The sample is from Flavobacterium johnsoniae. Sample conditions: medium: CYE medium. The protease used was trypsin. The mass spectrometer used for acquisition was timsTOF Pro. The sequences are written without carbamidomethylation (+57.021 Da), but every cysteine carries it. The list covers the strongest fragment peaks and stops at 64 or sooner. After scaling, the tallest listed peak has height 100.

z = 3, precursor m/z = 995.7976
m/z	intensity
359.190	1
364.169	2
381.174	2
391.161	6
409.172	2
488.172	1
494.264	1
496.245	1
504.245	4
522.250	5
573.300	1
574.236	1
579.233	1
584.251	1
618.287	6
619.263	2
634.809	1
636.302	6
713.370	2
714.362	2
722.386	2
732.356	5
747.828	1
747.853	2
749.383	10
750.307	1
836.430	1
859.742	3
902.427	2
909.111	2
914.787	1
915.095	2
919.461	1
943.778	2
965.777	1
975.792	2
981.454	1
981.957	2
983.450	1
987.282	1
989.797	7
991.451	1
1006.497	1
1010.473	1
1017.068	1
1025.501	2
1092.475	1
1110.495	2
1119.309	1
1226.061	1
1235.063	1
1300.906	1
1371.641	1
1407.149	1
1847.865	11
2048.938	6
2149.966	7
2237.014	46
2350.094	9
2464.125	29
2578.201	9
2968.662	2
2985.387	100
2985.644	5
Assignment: SASYLNISTSNPGQAPMHYGYVEYAHK
Certainty: 90%
Monoisotopic mass: 2984.3763 Da; Matched intensity: 80%; Bond coverage: 10 of 26; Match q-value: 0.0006; Neutral mass: 2984.371 Da; Termini: one end was not made by the enzyme
Marked peaks:
359.190	1	?
364.169	2	?
381.174	2	?
391.161	6	b4-H2O
409.172	2	b4
488.172	1	?
494.264	1	a5
496.245	1	?
504.245	4	b5-H2O
522.250	5	b5
573.300	1	?
574.236	1	?
579.233	1	?
584.251	1	?
618.287	6	b6-H2O
619.263	2	b6-NH3
634.809	1	?
636.302	6	b6
713.370	2	?
714.362	2	?
722.386	2	?
732.356	5	b7-NH3
747.828	1	?
747.853	2	y12++
749.383	10	b7
750.307	1	?
836.430	1	b8
859.742	3	?
902.427	2	?
909.111	2	?
914.787	1	?
915.095	2	?
919.461	1	b9-H2O
943.778	2	?
965.777	1	?
975.792	2	?
981.454	1	y17++
981.957	2	y17++ isotope
983.450	1	?
987.282	1	?
989.797	7	p-H2O+++
991.451	1	?
1006.497	1	b10-H2O
1010.473	1	b19++
1017.068	1	?
1025.501	2	?
1092.475	1	?
1110.495	2	y20-NH3++
1119.309	1	?
1226.061	1	b23-NH3++
1235.063	1	?
1300.906	1	?
1371.641	1	?
1407.149	1	?
1847.865	11	y16
2048.938	6	y18
2149.966	7	y19
2237.014	46	y20
2350.094	9	y21
2464.125	29	y22
2578.201	9	?
2968.662	2	?
2985.387	100	p
2985.644	5	?